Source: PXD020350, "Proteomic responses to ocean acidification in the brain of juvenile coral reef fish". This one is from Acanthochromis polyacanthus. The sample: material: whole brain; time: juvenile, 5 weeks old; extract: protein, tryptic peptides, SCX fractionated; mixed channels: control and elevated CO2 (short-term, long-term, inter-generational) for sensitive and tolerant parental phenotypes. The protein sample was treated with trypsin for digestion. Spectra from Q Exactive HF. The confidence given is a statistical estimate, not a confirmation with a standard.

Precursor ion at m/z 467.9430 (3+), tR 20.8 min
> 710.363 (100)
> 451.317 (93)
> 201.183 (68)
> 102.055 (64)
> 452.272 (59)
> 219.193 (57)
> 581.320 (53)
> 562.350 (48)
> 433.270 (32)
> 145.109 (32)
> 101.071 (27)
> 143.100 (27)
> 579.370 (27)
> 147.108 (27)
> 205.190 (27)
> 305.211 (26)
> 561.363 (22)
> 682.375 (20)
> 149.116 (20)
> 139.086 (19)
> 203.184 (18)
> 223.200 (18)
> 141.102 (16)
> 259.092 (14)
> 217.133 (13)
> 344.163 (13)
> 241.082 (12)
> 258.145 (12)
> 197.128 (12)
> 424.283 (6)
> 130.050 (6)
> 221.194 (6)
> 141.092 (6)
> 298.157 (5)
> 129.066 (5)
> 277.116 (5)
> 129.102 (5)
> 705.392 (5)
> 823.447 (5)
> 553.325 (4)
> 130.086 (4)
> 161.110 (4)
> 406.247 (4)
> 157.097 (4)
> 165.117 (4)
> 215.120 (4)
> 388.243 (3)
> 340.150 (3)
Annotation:
- y(1), 451.317
- b(1), 452.272
- b(2), 581.320
- b(3), 710.363
- a(1), 424.283
- a(2), 553.325
- a(3), 682.375
- imm E, 102.055
- intact tag, 305.211
Call: (+304.21)-FEEGALK(+304.21)
Conf.: probable
Elemental formula: C50[13C]14H104N14[15N]2O18
Calculated mass: 1400.8125 Da
Share of listed intensity explained: 40%
Cleavages seen: 4 of 6
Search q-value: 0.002
Taxon: Acanthochromis polyacanthus
Neutral mass: 1400.807 Da
Order not shown by the fragments: G4-L6